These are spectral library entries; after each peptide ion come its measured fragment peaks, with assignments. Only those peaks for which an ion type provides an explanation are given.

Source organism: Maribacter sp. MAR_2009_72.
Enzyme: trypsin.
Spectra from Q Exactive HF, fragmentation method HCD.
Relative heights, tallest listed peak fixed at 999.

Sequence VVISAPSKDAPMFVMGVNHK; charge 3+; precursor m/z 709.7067
147.113 101 y1
171.149 999 a2
183.112 68 IS-H2O internal
185.091 67 PS internal
185.165 111 VI-CO internal
199.144 885 b2
201.122 81 IS internal
213.160 76 VI internal
266.160 82 y2-H2O
284.172 140 y2
312.228 122 b3
313.188 204 PSK internal
381.247 63 b4-H2O
398.213 179 y3
428.214 97 PSKD internal
452.285 68 b5-H2O
497.284 58 y4
499.250 260 PSKDA internal
533.304 57 b11++
537.277 57 y5-NH3
554.305 469 y5
596.299 81 PSKDAP internal
668.315 91 y6-NH3
685.343 664 y6
737.373 77 y13++
780.884 63 y14++
784.412 330 y7
820.902 99 y15-NH3++
829.411 526 y15++
864.931 123 y16++
897.505 76 b9
908.446 227 y17++
931.480 245 y8
956.483 224 y18-NH3++
964.986 293 y18++
968.539 224 b10
1062.519 102 y9
1159.573 510 y10
1196.631 170 b12
1230.611 177 y11
1343.710 59 b13
1345.640 196 y12
Assignment confidence: 99%

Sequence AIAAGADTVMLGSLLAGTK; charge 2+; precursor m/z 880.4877
129.102 819 y1-H2O
130.086 196 y1-NH3
147.113 624 y1
157.134 520 a2
185.129 849 b2
200.103 191 AAG internal
248.161 339 y2
256.166 709 b3
271.140 238 AAGA internal
305.183 214 y3
315.131 217 AGAD internal
343.199 631 LAGT internal
355.235 151 LLAG internal
376.219 302 y4
385.245 702 SLLA internal
489.307 214 y5
746.443 739 y8
779.426 160 y17-H2O++
836.453 222 y18-NH3++
859.527 399 y9
990.565 999 y10
1089.639 324 y11
1190.679 322 y12
1305.714 406 y13
1376.749 146 y14
1433.774 393 y15
1504.808 138 y16
Assignment confidence: 99%

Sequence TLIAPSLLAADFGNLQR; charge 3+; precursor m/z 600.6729
143.082 39 AA internal
157.098 50 PS-CO internal
157.134 62 IA-CO internal
167.082 49 PS-H2O internal
169.097 29 AP internal
173.129 999 SL-CO internal
175.119 165 y1
185.092 76 PS internal
185.128 80 IA internal
187.144 571 a2
197.129 43 b2-H2O
201.123 295 SL internal
215.139 471 b2
228.134 56 NL internal
235.108 66 DF-CO internal
258.109 61 AAD internal
263.102 33 DF internal
280.165 96 PSL-H2O internal
286.149 47 y2-NH3
298.177 93 PSL internal
298.211 32 LIA internal
303.176 89 y2
328.225 79 b3
369.211 36 IAPS internal
399.259 51 b4
411.261 68 PSLL internal
416.261 37 y3
482.298 76 PSLLA internal
530.306 85 y4
553.337 66 PSLLAA internal
565.336 61 b6-H2O
583.350 55 b6
587.326 456 y5
696.427 148 b7
734.393 400 y6
793.447 77 y15++
809.517 30 b8
832.400 37 y7-NH3
849.421 354 y7
920.456 285 y8
991.496 271 y9
1104.572 79 y10
1217.678 29 y11
Assignment confidence: 99%

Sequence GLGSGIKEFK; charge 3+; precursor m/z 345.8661
74.061 74 y1++
84.045 24 imm E-H2O
84.081 189 imm K-NH3
86.097 961 imm L/I
117.065 67 GS-CO internal
120.081 129 imm F
129.102 237 y1-H2O
130.086 75 y1-NH3
143.118 999 a2
145.060 44 GS internal
147.113 154 y1
171.113 182 b2
184.071 41 GSG-H2O internal
202.080 15 GSG internal
258.145 41 KE internal
276.167 24 y4++
287.172 39 a4
294.180 157 y2
315.167 32 b4
361.216 49 y6++
404.731 66 y7++
423.224 44 y3
424.236 40 y8-H2O++
428.253 25 GIKE internal
433.241 166 y8++
533.307 32 y4-H2O
551.316 81 y4
664.412 22 y5
721.421 54 y6
Assignment confidence: 99%

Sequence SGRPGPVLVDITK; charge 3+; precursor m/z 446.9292
112.087 45 imm R-NH3
127.050 999 b2-H2O
129.102 325 y1-H2O
130.086 89 y1-NH3
145.061 321 b2
147.113 203 y1
230.150 106 y2-H2O
248.160 466 y2
267.643 112 b6-H2O++
276.648 614 b6++
301.163 118 b3
326.182 170 b7++
328.187 276 LVD internal
361.245 149 y3
398.217 57 b4
427.241 55 a5
429.234 67 VDIT internal
455.237 755 b5
476.270 401 y4
575.340 638 y5
623.361 403 a7
651.356 638 b7
688.425 492 y6
736.449 94 a8
764.436 154 b8
787.493 104 y7
Assignment confidence: 99%